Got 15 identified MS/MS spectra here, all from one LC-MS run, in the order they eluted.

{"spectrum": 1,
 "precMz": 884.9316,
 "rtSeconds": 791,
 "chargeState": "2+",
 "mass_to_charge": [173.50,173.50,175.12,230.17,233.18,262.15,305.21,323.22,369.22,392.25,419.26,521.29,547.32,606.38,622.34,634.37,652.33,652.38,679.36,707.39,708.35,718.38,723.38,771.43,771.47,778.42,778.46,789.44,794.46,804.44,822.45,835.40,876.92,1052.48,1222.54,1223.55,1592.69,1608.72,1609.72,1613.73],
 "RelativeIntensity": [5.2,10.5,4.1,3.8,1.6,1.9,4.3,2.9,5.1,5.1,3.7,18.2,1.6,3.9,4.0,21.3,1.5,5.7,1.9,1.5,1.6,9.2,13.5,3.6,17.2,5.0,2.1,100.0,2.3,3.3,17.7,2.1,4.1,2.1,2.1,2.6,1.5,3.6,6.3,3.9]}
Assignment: (+304.21)-NQC(+57.02)QTDTANAVSR
ID confidence: 0.90
Alternatives: none
Modified residues: a TMTpro tag on the N-terminus and carbamidomethylation on C3 | Calculated mass: 1767.8495 Da | Mass error: -0.5 ppm | Share of listed intensity explained: 11% | Bond coverage: 6 of 12 | From protein: Growth factor receptor-bound protein 10 (Grb10, P0CE43) | Position in protein: 148-160 | Stretches of unproven order: C3-Q4, T5-D6, T7-V11
Annotation:
ion	m/z
y1	175.12
y2	262.15
y7	718.38
y11	1222.54
b1	419.26
b2	547.32
b4	835.40
a3	679.36
intact tag	305.21
y11 13C	1223.55

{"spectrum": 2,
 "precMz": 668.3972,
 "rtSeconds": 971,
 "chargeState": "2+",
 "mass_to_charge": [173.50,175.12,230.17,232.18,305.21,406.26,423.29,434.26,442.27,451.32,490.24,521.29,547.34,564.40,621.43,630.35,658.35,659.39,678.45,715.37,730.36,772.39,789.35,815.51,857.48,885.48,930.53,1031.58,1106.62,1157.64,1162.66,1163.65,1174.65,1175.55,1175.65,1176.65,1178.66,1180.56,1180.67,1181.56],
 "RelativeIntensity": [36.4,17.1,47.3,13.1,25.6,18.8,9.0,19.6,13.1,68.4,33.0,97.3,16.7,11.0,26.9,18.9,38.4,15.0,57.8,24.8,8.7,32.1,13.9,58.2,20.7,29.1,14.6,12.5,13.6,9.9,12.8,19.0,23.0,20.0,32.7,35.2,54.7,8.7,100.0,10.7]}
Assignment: (+304.21)-TDHGGIK(+304.21)
ID confidence: 0.99
Alternatives: none
Modified residues: a TMTpro tag on the N-terminus and a TMTpro tag on K7 | Calculated mass: 1334.7803 Da | Mass error: -0.4 ppm | Share of listed intensity explained: 49% | Bond coverage: 6 of 6 | Stretches of unproven order: none
Annotation:
ion	m/z
y1	451.32
y2	564.40
y3	621.43
y4	678.45
y5	815.51
y6	930.53
b1	406.26
b2	521.29
b3	658.35
b4	715.37
b5	772.39
b6	885.48
a3	630.35
a6	857.48
p-H2O++	659.39
intact tag	305.21

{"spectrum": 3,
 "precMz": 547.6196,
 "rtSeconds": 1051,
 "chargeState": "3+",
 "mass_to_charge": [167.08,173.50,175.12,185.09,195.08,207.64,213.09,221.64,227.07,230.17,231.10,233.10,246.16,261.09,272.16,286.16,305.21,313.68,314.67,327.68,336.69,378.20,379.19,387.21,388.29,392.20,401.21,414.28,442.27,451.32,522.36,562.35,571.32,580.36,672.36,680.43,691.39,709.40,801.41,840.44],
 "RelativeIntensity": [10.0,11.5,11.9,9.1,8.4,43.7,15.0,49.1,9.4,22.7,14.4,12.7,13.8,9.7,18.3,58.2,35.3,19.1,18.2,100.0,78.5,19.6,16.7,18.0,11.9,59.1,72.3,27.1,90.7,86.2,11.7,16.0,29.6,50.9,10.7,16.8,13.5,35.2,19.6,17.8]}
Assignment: (+304.21)-HETEMEEK(+304.21)
ID confidence: 0.99
Alternatives: none
Modified residues: a TMTpro tag on the N-terminus and a TMTpro tag on K8 | Calculated mass: 1639.8373 Da | Mass error: -0.2 ppm | Share of listed intensity explained: 76% | Bond coverage: 7 of 7 | From protein: Golgin B1 (Golgb1, G3V6A8) | Position in protein: 369-376 | Stretches of unproven order: none
Annotation:
ion	m/z
y1	451.32
y2	580.36
y3	709.40
y4	840.44
b1	442.27
b1++	221.64
b2	571.32
b2++	286.16
b3	672.36
b3++	336.69
b4	801.41
b4++	401.21
y2-H2O	562.35
y3-H2O	691.39
b3-H2O++	327.68
b4-H2O++	392.20
a1	414.28
internal-ET-H2O	213.09
internal-ET	231.10
internal-EM-CO	233.10
internal-EM	261.09
intact tag	305.21

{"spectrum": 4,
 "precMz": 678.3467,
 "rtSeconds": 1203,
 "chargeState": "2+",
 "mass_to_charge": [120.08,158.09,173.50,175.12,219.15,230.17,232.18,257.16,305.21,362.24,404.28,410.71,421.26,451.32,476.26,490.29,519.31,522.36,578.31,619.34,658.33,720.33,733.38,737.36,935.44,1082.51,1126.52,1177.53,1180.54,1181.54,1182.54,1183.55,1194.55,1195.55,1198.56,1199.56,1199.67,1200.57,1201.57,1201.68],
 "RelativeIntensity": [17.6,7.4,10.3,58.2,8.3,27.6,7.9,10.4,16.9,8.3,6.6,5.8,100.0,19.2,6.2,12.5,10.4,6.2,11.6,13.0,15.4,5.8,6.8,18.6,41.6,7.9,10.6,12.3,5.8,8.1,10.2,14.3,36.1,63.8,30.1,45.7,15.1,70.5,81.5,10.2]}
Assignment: (+304.21)-GQENSDFVR
ID confidence: 0.99
Alternatives: none
Modified residues: a TMTpro tag on the N-terminus | Calculated mass: 1354.6802 Da | Mass error: -1.0 ppm | Share of listed intensity explained: 37% | Bond coverage: 7 of 8 | From protein: Fibulin-1 (Fbln1, D3ZQ25) | Position in protein: 147-155 | Stretches of unproven order: S5-D6
Annotation:
ion	m/z
y1	175.12
y3	421.26
y6	737.36
b1	362.24
b2	490.29
b3	619.34
b4	733.38
b6	935.44
b7	1082.51
y1-NH3	158.09
y2-NH3	257.16
y6-NH3	720.33
F immonium	120.08
intact tag	305.21

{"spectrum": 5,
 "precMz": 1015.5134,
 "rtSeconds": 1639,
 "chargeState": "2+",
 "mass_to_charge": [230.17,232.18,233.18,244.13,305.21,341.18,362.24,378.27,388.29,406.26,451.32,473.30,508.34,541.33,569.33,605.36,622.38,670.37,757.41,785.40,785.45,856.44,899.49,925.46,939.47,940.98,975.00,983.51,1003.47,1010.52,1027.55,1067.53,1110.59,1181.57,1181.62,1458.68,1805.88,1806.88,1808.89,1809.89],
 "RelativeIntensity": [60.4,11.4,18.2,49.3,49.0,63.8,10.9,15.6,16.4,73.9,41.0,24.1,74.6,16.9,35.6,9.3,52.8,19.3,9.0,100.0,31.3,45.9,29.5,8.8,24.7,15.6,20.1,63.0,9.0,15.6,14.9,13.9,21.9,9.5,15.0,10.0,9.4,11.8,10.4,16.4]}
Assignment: (+304.21)-TYTDAM(+15.99)QNYNGK(+304.21)
ID confidence: 0.99
Alternatives: none
Modified residues: a TMTpro tag on the N-terminus, oxidation on M6 and a TMTpro tag on K12 | Calculated mass: 2029.0072 Da | Mass error: +2.5 ppm | Share of listed intensity explained: 70% | Bond coverage: 11 of 11 | From protein: Tetraspanin (Tspan7, A0A9K3Y7X8) | Position in protein: 123-134 | Stretches of unproven order: none
Annotation:
ion	m/z
y1	451.32
y2	508.34
y3	622.38
y4	785.45
y5	899.49
y6	1027.55
b1	406.26
b2	569.33
b3	670.37
b4	785.40
b5	856.44
b6	1003.47
y3-NH3	605.36
y6-NH3	1010.52
y7-CH4SO	1110.59
y8-CH4SO	1181.62
b6-CH4SO	939.47
b7-CH4SO	1067.53
b8-CH4SO	1181.57
b10-CH4SO	1458.68
a1	378.27
a2	541.33
a4	757.41
p-CH4SO++	983.51
intact tag	305.21

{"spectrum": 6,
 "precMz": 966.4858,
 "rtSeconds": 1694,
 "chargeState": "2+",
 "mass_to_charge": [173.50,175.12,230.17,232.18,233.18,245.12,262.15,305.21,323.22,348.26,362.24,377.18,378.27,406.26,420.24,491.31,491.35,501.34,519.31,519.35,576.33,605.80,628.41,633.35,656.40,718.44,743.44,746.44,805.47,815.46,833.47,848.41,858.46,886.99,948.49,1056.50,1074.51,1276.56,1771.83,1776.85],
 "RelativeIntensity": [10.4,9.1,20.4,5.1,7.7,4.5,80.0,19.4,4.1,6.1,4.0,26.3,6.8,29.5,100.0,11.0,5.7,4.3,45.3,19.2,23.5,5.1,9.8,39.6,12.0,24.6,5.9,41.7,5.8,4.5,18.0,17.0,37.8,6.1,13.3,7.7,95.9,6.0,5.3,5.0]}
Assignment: (+304.21)-TLHSDPEGSVIDDSR
ID confidence: 0.99
Alternatives: none
Modified residues: a TMTpro tag on the N-terminus | Calculated mass: 1930.9557 Da | Mass error: +0.7 ppm | Share of listed intensity explained: 50% | Bond coverage: 9 of 14 | From protein: AH receptor-interacting protein (Aip, Q5FWY5) | Position in protein: 40-54 | Stretches of unproven order: P6-E7, G8-D12
Annotation:
ion	m/z
y1	175.12
y2	262.15
y3	377.18
y8	848.41
y10	1074.51
y12	1276.56
b1	406.26
b2	519.35
b3	656.40
b4	743.44
b5	858.46
y2-NH3	245.12
y10-H2O	1056.50
b2-H2O	501.34
b9-H2O++	605.80
a1	378.27
a2	491.35
a3	628.41
intact tag	305.21

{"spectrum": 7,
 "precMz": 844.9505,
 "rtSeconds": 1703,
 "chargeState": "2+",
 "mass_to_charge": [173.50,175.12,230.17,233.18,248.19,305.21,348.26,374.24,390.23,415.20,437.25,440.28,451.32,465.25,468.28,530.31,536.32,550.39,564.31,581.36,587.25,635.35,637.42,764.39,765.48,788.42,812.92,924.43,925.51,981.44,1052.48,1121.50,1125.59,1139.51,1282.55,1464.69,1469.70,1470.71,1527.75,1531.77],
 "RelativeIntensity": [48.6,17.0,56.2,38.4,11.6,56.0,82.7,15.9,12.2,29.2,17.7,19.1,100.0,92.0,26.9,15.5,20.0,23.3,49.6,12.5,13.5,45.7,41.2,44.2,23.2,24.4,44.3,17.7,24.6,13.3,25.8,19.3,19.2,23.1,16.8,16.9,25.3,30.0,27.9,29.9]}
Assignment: (+304.21)-C(+57.02)VAEC(+57.02)GASVK(+304.21)
ID confidence: 0.99
Alternatives: none
Modified residues: a TMTpro tag on the N-terminus, carbamidomethylation on C1, carbamidomethylation on C5 and a TMTpro tag on K10 | Calculated mass: 1687.8883 Da | Mass error: -1.1 ppm | Share of listed intensity explained: 53% | Bond coverage: 9 of 9 | From protein: Multiple domain complement regulator 1 (Csmd1, Q45NC2) | Position in protein: 1100-1109 | Stretches of unproven order: none
Annotation:
ion	m/z
y1	451.32
y2	550.39
y3	637.42
y5	765.48
y6	925.51
y8	1125.59
b1	465.25
b2	564.31
b3	635.35
b4	764.39
b5	924.43
b6	981.44
b7	1052.48
b8	1139.51
y5-H2O++	374.24
b8-H2O	1121.50
a1	437.25
a2	536.32
intact tag	305.21

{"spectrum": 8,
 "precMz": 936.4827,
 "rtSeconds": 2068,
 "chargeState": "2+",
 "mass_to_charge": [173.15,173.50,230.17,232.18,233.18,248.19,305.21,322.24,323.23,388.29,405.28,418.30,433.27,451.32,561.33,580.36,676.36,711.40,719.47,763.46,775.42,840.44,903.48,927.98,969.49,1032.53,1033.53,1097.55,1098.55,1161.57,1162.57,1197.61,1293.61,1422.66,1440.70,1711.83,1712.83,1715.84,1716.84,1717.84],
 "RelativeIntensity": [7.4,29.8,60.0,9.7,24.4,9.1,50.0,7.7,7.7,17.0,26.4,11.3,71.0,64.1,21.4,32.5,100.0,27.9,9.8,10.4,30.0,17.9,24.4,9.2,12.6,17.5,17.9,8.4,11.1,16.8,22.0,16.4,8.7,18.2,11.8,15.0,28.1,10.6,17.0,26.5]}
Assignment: (+304.21)-QQDVQEEMEK(+304.21)
ID confidence: 0.99
Alternatives: none
Modified residues: a TMTpro tag on the N-terminus and a TMTpro tag on K10 | Calculated mass: 1870.9592 Da | Mass error: -4.4 ppm | Share of listed intensity explained: 64% | Bond coverage: 9 of 9 | From protein: Tetratricopeptide repeat protein 5 (Ttc5, Q5BK48) | Position in protein: 43-52 | Stretches of unproven order: none
Annotation:
ion	m/z
y1	451.32
y2	580.36
y3	711.40
y4	840.44
y5	969.49
y6	1097.55
b1	433.27
b2	561.33
b3	676.36
b4	775.42
b5	903.48
b6	1032.53
b7	1161.57
y9-NH3	1422.66
a1	405.28
p-NH3++	927.98
intact tag	305.21
b6 13C	1033.53
y6 13C	1098.55
b7 13C	1162.57

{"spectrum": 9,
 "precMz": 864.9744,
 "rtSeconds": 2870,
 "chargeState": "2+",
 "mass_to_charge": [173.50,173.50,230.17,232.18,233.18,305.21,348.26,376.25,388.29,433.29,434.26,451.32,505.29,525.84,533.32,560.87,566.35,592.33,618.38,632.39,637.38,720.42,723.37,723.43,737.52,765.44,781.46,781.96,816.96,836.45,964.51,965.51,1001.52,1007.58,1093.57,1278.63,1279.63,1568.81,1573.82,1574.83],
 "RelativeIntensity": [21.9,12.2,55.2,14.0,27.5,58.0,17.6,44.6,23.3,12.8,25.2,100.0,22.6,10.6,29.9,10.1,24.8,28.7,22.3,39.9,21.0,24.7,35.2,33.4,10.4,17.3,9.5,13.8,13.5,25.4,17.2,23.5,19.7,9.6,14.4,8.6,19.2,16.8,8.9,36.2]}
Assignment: (+304.21)-AESMLQQADK(+304.21)
ID confidence: 0.99
Alternatives: none
Modified residues: a TMTpro tag on the N-terminus and a TMTpro tag on K10 | Calculated mass: 1727.9373 Da | Mass error: -1.8 ppm | Share of listed intensity explained: 43% | Bond coverage: 9 of 9 | From protein: Plastin-3 (Pls3, Q63598) | Position in protein: 337-346 | Stretches of unproven order: none
Annotation:
ion	m/z
y1	451.32
y2	566.35
y3	637.38
y4	765.44
b1	376.25
b2	505.29
b3	592.33
b4	723.37
b5	836.45
b6	964.51
b9	1278.63
a1	348.26
intact tag	305.21

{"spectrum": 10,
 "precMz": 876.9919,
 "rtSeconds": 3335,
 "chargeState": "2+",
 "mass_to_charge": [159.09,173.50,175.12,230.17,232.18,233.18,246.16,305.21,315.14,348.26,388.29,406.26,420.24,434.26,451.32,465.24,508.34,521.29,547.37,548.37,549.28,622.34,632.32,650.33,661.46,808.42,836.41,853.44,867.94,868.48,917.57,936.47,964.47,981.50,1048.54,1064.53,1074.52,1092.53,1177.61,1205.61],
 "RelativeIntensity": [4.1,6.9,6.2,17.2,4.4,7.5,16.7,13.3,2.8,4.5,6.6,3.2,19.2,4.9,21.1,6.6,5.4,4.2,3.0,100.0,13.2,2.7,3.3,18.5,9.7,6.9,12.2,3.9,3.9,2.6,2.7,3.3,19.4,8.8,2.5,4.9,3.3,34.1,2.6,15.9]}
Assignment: (+304.21)-DETWQQIPK(+304.21)
ID confidence: 0.99
Alternatives: none
Modified residues: a TMTpro tag on the N-terminus and a TMTpro tag on K9 | Calculated mass: 1751.9703 Da | Mass error: -0.6 ppm | Share of listed intensity explained: 74% | Bond coverage: 8 of 8 | From protein: Sterile alpha motif domain containing 9 (Samd9, A0A0G2JVW6) | Position in protein: 336-344 | Stretches of unproven order: none
Annotation:
ion	m/z
y1	451.32
y2	548.37
y3	661.46
y5	917.57
b1	420.24
b2	549.28
b3	650.33
b4	836.41
b5	964.47
b6	1092.53
b7	1205.61
b3-H2O	632.32
b6-H2O	1074.52
a2	521.29
a3	622.34
a4	808.42
a5	936.47
a6	1064.53
a7	1177.61
p-NH3++	868.48
internal-WQ	315.14
W immonium	159.09
intact tag	305.21

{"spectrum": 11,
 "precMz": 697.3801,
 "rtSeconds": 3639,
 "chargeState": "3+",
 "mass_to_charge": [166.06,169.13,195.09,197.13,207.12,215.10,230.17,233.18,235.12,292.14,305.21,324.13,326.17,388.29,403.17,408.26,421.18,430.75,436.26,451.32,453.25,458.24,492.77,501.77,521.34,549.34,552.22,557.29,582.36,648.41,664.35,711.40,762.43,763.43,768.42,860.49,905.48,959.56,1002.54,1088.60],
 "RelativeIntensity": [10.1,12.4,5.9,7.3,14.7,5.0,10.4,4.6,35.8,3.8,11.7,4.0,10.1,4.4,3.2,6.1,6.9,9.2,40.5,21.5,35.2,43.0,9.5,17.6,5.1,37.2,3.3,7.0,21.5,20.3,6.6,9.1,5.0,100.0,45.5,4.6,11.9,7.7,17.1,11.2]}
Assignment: (+304.21)-MIVDPVEPHGEMK(+304.21)
ID confidence: 0.99
Alternatives: none
Modified residues: a TMTpro tag on the N-terminus and a TMTpro tag on K13 | Calculated mass: 2089.1197 Da | Mass error: -0.6 ppm | Share of listed intensity explained: 86% | Bond coverage: 12 of 12 | Stretches of unproven order: none
Annotation:
ion	m/z
y1	451.32
y2	582.36
y3	711.40
y4	768.42
y5	905.48
y5++	453.25
y6	1002.54
y6++	501.77
y9++	664.35
b1	436.26
b2	549.34
b3	648.41
b4	763.43
b5	860.49
b6	959.56
b7	1088.60
y6-H2O++	492.77
y7-H2O++	557.29
a1	408.26
a2	521.34
internal-PV-CO	169.13
internal-HG	195.09
internal-PV	197.13
internal-PH-CO	207.12
internal-VD	215.10
internal-PH	235.12
internal-PHG	292.14
internal-HGE	324.13
internal-PVE	326.17
internal-EPHG	421.18
internal-PHGEM	552.22
intact tag	305.21

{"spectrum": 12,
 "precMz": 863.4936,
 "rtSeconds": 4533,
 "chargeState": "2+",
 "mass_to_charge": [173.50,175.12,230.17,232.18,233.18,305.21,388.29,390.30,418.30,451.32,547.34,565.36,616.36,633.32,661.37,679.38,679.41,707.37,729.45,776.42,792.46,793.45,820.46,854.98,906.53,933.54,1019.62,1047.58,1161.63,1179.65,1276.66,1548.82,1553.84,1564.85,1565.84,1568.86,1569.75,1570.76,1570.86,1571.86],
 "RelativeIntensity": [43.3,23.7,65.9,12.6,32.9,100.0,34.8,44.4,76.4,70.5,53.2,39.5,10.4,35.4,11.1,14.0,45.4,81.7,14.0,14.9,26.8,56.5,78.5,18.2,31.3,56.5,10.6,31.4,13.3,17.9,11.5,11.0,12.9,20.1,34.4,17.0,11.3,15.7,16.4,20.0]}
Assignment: (+304.21)-LEC(+57.02)LLNNNK(+304.21)
ID confidence: 0.99
Alternatives: none
Modified residues: a TMTpro tag on the N-terminus, carbamidomethylation on C3 and a TMTpro tag on K9 | Calculated mass: 1724.9740 Da | Mass error: -0.8 ppm | Share of listed intensity explained: 66% | Bond coverage: 8 of 8 | From protein: DDB1- and CUL4-associated factor 7 (Dcaf7, A6HJZ8) | Position in protein: 107-115 | Stretches of unproven order: none
Annotation:
ion	m/z
y1	451.32
y2	565.36
y3	679.41
y4	793.45
y5	906.53
y6	1019.62
y7	1179.65
b1	418.30
b2	547.34
b3	707.37
b4	820.46
b5	933.54
b6	1047.58
b7	1161.63
y4-NH3	776.42
a1	390.30
a3	679.38
a4	792.46
p-NH3++	854.98
intact tag	305.21

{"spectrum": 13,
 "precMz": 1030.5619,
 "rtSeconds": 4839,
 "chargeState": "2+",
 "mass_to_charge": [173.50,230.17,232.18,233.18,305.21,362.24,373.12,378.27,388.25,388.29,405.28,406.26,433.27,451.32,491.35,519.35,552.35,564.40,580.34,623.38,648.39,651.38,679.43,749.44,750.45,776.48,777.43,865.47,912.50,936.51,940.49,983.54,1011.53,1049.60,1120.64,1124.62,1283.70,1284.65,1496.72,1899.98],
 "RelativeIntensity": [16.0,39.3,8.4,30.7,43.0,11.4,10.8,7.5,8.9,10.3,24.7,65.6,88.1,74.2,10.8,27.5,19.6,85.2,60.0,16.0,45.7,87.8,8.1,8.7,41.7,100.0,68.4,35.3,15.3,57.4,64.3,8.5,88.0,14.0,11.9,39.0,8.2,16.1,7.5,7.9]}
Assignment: (+304.21)-TIEEYAIC(+57.02)PDLK(+304.21)
ID confidence: 0.99
Alternatives: none
Modified residues: a TMTpro tag on the N-terminus, carbamidomethylation on C8 and a TMTpro tag on K12 | Calculated mass: 2059.1157 Da | Mass error: -3.1 ppm | Share of listed intensity explained: 64% | Bond coverage: 11 of 11 | From protein: Phosphoglucomutase-1 (Pgm1, P38652) | Position in protein: 153-164 | Stretches of unproven order: none
Annotation:
ion	m/z
y1	451.32
y2	564.40
y3	679.43
y4	776.48
y5	936.51
y6	1049.60
y7	1120.64
y8	1283.70
b1	406.26
b2	519.35
b3	648.39
b4	777.43
b5	940.49
b6	1011.53
b7	1124.62
b8	1284.65
b10	1496.72
a1	378.27
a2	491.35
a4	749.44
a5	912.50
a6	983.54
internal-C(+57.02)PD	373.12
intact tag	305.21

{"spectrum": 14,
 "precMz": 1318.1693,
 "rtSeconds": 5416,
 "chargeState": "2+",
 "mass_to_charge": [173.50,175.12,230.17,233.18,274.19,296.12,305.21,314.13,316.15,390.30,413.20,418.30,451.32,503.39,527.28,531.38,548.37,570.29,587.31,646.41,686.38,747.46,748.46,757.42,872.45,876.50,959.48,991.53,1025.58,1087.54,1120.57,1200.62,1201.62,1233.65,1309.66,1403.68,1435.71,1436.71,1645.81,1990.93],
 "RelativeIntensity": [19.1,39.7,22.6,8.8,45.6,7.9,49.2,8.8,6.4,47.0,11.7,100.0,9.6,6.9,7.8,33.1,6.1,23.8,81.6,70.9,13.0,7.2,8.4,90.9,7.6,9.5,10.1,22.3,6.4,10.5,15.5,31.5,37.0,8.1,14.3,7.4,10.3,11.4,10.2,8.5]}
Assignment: (+304.21)-LLDTEDELSDIQSDAVPSEVR
ID confidence: 0.99
Alternatives: none
Modified residues: a TMTpro tag on the N-terminus | Calculated mass: 2634.3197 Da | Mass error: +1.7 ppm | Share of listed intensity explained: 88% | Bond coverage: 17 of 20 | From protein: Dual specificity calcium/calmodulin-dependent 3',5'-cyclic nucleotide phosphodiesterase 1C (Pde1c, Q63421) | Position in protein: 143-163 | Stretches of unproven order: S9-D10, P17-E19
Annotation:
ion	m/z
y1	175.12
y2	274.19
y5	587.31
y6	686.38
y7	757.42
y8	872.45
y9	959.48
y10	1087.54
y11	1200.62
b1	418.30
b2	531.38
b3	646.41
b4	747.46
b5	876.50
b6	991.53
b7	1120.57
b8	1233.65
b10	1435.71
y5-NH3	570.29
a1	390.30
a2	503.39
p-NH3++	1309.66
internal-PSE-H2O	296.12
internal-PSE	314.13
internal-LSD	316.15
internal-VPSE	413.20
intact tag	305.21
y11 13C	1201.62
b10 13C	1436.71

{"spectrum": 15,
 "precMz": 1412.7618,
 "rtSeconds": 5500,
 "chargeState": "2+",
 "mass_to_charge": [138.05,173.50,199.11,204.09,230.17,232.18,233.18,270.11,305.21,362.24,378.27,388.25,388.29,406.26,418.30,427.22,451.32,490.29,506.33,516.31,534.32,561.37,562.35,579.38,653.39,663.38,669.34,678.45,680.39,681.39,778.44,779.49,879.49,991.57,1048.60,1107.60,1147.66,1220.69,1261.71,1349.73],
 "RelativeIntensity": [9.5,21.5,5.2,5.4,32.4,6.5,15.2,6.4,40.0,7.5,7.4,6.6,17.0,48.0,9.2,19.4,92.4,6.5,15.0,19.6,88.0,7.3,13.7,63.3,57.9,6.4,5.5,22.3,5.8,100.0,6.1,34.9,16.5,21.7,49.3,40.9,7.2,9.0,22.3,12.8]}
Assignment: (+304.21)-TQFPTLDIEVDGGVGPDTVQK(+304.21)
ID confidence: 0.99
Alternatives: none
Modified residues: a TMTpro tag on the N-terminus and a TMTpro tag on K21 | Calculated mass: 2823.5151 Da | Mass error: -2.2 ppm | Share of listed intensity explained: 85% | Bond coverage: 16 of 20 | From protein: Ribulose-phosphate 3-epimerase (Rpe, A0A8I6GEB4) | Position in protein: 196-216 | Stretches of unproven order: L6-D7, V10-D11, P16-D17
Annotation:
ion	m/z
y1	451.32
y2	579.38
y3	678.45
y4	779.49
y6	991.57
y7	1048.60
y8	1147.66
y10	1261.71
b1	406.26
b2	534.32
b3	681.39
b4	778.44
b5	879.49
b7	1107.60
b8	1220.69
b9	1349.73
y2-H2O	561.37
y2-NH3	562.35
b2-H2O	516.31
b3-H2O	663.38
a1	378.27
a2	506.33
a3	653.39
internal-PT	199.11
internal-GPD	270.11
internal-PTLD	427.22
internal-PTLDIE	669.34
intact tag	305.21

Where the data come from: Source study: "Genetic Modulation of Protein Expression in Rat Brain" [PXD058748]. Origin (species): Rattus norvegicus. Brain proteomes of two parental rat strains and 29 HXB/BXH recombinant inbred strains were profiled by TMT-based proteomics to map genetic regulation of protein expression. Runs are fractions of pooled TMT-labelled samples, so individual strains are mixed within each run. Experimental condition: material: whole brain. Digestion of the proteins employed trypsin. For these measurements the instrument was Orbitrap Fusion and fragmentation was done by HCD.